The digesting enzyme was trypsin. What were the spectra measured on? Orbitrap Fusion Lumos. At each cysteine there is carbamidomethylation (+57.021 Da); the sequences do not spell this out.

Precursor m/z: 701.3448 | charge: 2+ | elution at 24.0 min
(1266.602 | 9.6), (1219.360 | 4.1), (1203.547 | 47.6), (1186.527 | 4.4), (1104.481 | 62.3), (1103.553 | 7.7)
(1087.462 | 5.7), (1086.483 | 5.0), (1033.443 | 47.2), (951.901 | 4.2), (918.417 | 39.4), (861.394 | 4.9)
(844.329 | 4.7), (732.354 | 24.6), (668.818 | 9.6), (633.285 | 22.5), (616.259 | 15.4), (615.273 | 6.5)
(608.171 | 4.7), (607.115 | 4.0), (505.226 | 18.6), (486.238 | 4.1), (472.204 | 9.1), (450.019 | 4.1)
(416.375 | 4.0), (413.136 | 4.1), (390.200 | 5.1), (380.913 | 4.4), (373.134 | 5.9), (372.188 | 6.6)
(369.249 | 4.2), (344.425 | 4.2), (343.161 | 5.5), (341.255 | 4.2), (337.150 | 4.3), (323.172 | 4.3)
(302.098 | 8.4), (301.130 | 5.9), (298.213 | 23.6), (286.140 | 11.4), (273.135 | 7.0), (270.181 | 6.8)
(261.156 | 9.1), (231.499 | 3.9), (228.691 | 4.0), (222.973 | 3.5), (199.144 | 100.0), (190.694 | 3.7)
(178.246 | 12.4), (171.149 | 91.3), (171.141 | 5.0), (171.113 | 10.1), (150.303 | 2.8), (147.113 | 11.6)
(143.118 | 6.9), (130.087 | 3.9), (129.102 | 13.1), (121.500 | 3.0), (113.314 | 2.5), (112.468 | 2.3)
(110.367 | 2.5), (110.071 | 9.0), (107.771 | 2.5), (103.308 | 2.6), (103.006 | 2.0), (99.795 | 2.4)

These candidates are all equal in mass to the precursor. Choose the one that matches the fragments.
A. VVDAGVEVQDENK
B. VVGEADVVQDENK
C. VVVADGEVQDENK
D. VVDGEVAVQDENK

Candidate C. Matched b and y ion counts: 9 for A, 8 for B, 14 for C and 8 for D.

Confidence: 99%
Peak identities:
mz,ion
129.102,y1-H2O
130.087,y1-NH3
143.118,VA-CO internal
147.113,y1
171.113,VA internal
171.149,a2
199.144,b2
261.156,y2
270.181,VVA internal
286.140,VAD internal
298.213,b3
302.098,DGE internal
341.255,a4
343.161,VQD internal
369.249,b4
372.188,y3-H2O
373.134,QDE internal
390.200,y3
472.204,EVQD internal
505.226,y4
615.273,y5-H2O
616.259,y5-NH3
633.285,y5
732.354,y6
861.394,y7
918.417,y8
1033.443,y9
1087.462,y10-NH3
1104.481,y10
1186.527,y11-NH3
1203.547,y11